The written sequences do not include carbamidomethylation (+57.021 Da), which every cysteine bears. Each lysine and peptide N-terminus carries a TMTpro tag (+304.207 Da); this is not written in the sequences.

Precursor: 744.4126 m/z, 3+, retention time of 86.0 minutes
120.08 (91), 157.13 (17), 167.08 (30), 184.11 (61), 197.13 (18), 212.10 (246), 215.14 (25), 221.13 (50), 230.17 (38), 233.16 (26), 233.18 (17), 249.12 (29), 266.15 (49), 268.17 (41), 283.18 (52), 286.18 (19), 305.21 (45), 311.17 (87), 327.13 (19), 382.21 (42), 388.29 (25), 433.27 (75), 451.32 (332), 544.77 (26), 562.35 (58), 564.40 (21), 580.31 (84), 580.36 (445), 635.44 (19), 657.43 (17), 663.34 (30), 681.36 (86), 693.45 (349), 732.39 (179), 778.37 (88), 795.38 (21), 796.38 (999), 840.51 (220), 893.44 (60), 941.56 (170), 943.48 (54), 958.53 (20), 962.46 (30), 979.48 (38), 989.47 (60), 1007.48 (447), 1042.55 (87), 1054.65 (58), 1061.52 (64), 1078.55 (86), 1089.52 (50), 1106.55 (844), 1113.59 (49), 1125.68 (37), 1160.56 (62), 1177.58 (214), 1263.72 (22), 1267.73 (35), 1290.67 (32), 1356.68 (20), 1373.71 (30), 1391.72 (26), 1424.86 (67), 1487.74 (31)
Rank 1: QM(ox)TDPNVALTFLEK
Estimated confidence: 99%
Lower-ranked matches: none
Modifications: oxidation on M2
Elemental formula: C87[13C]14H165N19[15N]4O30S
Theoretical neutral mass: 2230.2165 Da
Explained intensity: 90%
Bonds covered: 13 of 13
Protein's organism: Rattus norvegicus
Ions assigned: 120.08 -> imm. F | 184.11 -> internal PN-CO | 197.13 -> internal LT-H2O | 212.10 -> internal PN | 215.14 -> internal LT | 221.13 -> internal TF-CO | 249.12 -> internal TF | 268.17 -> internal ALT-H2O | 286.18 -> internal ALT | 305.21 -> whole tag | 311.17 -> internal PNV | 327.13 -> internal DPN | 382.21 -> internal PNVA | 433.27 -> b1 | 451.32 -> y1 | 562.35 -> y2-H2O | 580.31 -> b2 | 580.36 -> y2 | 663.34 -> b3-H2O | 681.36 -> b3 | 693.45 -> y3 | 732.39 -> b4-CH4SO | 778.37 -> b4-H2O | 796.38 -> b4 | 840.51 -> y4 | 893.44 -> b5 | 941.56 -> y5 | 943.48 -> b6-CH4SO | 979.48 -> a6 | 989.47 -> b6-H2O | 1007.48 -> b6 | 1042.55 -> b7-CH4SO | 1054.65 -> y6 | 1078.55 -> a7 | 1089.52 -> b7-NH3 | 1106.55 -> b7 | 1113.59 -> b8-CH4SO | 1125.68 -> y7 | 1160.56 -> b8-NH3 | 1177.58 -> b8 | 1290.67 -> b9 | 1373.71 -> b10-H2O | 1391.72 -> b10

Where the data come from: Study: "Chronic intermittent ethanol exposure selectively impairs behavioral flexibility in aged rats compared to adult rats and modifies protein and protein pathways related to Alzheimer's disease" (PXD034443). Sample from Rattus norvegicus. Digestion of the proteins employed trypsin. Source instrument: Q Exactive HF.